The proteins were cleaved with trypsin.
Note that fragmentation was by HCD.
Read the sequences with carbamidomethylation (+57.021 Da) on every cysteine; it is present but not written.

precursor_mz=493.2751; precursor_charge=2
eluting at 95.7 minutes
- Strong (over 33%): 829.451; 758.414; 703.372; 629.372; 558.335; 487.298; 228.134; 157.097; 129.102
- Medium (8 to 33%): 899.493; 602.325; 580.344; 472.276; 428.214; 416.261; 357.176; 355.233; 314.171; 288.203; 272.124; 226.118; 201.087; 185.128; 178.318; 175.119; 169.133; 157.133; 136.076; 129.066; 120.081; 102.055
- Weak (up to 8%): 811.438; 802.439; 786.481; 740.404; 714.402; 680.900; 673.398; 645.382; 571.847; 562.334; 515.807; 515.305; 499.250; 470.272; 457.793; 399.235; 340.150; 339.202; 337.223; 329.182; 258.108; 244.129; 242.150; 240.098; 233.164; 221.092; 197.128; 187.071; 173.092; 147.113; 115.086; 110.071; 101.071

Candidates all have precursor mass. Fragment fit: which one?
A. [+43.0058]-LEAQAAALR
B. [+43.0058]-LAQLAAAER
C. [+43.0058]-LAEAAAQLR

[+43.0058]-LAEAAAQLR, labeled C.

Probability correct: 90%
Peak identities:
101.071 → imm Q
102.055 → imm E
129.102 → a1
157.097 → b1
173.092 → internal AE-CO
175.119 → y1
201.087 → internal AE
228.134 → b2
242.150 → internal QL
272.124 → internal AEA
288.203 → y2
329.182 → a3
357.176 → b3
399.235 → y3-NH3
416.261 → y3
428.214 → b4
470.272 → y4-NH3
487.298 → y4
499.250 → b5
558.335 → y5
629.372 → y6
740.404 → y7-H2O
758.414 → y7
829.451 → y8